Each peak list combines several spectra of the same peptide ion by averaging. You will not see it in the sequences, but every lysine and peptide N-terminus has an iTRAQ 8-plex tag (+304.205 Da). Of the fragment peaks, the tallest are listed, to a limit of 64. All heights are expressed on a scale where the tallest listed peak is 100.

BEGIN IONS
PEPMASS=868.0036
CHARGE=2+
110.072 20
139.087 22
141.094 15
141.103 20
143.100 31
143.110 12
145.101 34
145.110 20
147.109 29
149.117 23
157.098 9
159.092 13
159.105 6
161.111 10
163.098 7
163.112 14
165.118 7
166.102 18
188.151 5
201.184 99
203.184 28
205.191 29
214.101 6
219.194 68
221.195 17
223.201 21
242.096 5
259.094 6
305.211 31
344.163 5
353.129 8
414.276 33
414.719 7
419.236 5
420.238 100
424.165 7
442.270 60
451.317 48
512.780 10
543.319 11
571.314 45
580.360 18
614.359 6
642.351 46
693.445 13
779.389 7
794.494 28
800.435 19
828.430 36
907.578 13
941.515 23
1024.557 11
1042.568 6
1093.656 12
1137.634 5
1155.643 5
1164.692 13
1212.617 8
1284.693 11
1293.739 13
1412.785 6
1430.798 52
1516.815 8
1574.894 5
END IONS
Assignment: HEAWITLEK
Reliability: very strong
Mods: only the fixed ones
Molecular formula: C66[13C]14H127N19[15N]2O21
Ion assignments: imm H (110.072), imm W (159.092), cleaved tag (305.211), a1 (414.276), b4^2 (414.719), b1 (442.270), y1 (451.317), b6-18^2 (512.780), a2 (543.319), b2 (571.314), y2 (580.360), a3 (614.359), b3 (642.351), y3 (693.445), y4 (794.494), a4 (800.435), b4 (828.430), y5 (907.578), b5 (941.515), b6-18 (1024.557), b6 (1042.568), y6 (1093.656), b7-18 (1137.634), b7 (1155.643), y7 (1164.692), b8 (1284.693), y8 (1293.739)

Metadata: Sample origin: Escherichia coli. The fragments were produced by HCD.